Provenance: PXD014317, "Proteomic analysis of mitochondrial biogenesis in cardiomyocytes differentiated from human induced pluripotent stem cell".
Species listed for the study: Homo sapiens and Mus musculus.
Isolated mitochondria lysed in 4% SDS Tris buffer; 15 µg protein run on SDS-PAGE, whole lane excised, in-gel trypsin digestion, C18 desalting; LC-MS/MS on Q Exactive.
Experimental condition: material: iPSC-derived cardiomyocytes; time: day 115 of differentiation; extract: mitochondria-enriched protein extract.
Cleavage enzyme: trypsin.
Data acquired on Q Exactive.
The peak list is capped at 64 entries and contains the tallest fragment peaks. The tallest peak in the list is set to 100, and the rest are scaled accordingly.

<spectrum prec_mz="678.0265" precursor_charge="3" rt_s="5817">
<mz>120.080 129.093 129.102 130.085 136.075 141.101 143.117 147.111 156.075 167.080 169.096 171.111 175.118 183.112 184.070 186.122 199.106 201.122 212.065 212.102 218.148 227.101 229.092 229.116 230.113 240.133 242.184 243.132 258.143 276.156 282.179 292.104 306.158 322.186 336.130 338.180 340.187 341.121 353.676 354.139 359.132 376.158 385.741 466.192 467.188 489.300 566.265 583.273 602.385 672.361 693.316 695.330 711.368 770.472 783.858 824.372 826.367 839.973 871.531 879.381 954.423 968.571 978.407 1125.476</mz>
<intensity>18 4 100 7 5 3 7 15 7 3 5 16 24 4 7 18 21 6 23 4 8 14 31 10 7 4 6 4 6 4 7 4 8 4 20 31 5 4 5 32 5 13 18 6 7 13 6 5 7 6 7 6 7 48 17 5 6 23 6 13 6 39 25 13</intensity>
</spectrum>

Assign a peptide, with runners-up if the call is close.
TDHPEIGEGKPTPALSALAK (confidence 0.99)

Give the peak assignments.
y_1-H2O 129.102
y_1-NH3 130.085
y_1 147.111
y_2-NH3 201.122
y_2 218.148
int. PAL 282.179
b_3-H2O 336.130
int. PEI 340.187
b_3 354.139
y_8^2 385.741
y_5 489.300
int. PEIGEG 583.273
y_6 602.385
b_6 693.316
y_8 770.472
y_17^2 839.973
y_9 871.531
b_8 879.381
y_10 968.571

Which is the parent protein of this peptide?
Isoform 3 of MICOS complex subunit MIC60 (IMMT, Q16891-3, Homo sapiens), residues 171 to 190.

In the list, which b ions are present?
b3, b6 and b8.

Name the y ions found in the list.
y1, y2, y5, y6, y8, y9, y10 and y17.

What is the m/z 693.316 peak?
m/z 693.316 is labelled b_6, which refers to the first 6 residues (TDHPEI), charge 1+.